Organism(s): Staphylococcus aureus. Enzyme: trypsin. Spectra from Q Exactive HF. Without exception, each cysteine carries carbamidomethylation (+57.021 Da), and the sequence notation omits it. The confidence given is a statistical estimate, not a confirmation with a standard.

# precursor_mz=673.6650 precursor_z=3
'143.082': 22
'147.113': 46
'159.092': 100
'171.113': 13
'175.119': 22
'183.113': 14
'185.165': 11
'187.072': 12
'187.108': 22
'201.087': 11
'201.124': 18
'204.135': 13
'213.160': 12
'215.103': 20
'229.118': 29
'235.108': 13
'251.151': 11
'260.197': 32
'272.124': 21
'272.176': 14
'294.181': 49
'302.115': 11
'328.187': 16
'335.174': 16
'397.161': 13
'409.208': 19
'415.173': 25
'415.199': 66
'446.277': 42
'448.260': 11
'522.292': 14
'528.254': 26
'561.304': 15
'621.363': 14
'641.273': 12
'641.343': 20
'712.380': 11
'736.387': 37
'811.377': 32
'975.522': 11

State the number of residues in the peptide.
The peptide is 17 residues long.

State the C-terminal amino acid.
Lysine, written K.

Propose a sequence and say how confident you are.
1. NYHLLADDNNIDVLDFK (confident)

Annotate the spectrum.
y1 +K = 147.113 | y2 +F = 294.181 | y3 +D = 409.208 | y4 +L = 522.292 | y5 +V = 621.363 | y6 +D = 736.387 | b3 +NYH = 415.173 | b4 +L = 528.254 | b5 +L = 641.343 | b6 +A = 712.380 | b3-H2O = 397.161 | int. IDV = 328.187